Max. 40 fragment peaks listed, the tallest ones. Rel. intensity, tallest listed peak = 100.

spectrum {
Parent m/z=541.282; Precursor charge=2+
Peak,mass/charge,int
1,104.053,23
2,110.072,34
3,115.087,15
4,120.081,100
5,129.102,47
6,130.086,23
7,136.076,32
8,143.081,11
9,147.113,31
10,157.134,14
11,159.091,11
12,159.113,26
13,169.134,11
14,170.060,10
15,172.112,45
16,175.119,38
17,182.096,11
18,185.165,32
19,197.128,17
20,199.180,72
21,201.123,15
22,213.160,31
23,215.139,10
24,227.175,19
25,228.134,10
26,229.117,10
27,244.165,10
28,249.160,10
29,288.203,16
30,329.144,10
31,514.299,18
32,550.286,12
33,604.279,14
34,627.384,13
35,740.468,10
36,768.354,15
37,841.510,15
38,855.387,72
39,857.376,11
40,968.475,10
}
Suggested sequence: LLSSMMMLR
Confidence in the match: 99%
Other candidates: none close
Chemical formula: C45H84N12O12S3
Cleavages seen: 6 of 8
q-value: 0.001
Neutral mass: 1080.549 Da
Order not fixed by the main ion series: S4-M5
Marked peaks:
  104.053 immonium M
  175.119 y1
  199.180 a2
  227.175 b2
  288.203 y2
  550.286 y4
  768.354 y6
  855.387 y7
  968.475 y8

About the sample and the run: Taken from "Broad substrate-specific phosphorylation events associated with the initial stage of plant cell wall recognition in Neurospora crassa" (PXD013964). The sample material stems from Neurospora crassa. Sample conditions: strain: FGSC 2489; genotype: wild type; medium: Vogel's salts, pre-grown on 2% sucrose; treatment: glucomannodextrins; dose: 2 mM; time: 2 minute. Digestion protease: trypsin. MS instrument: Q Exactive.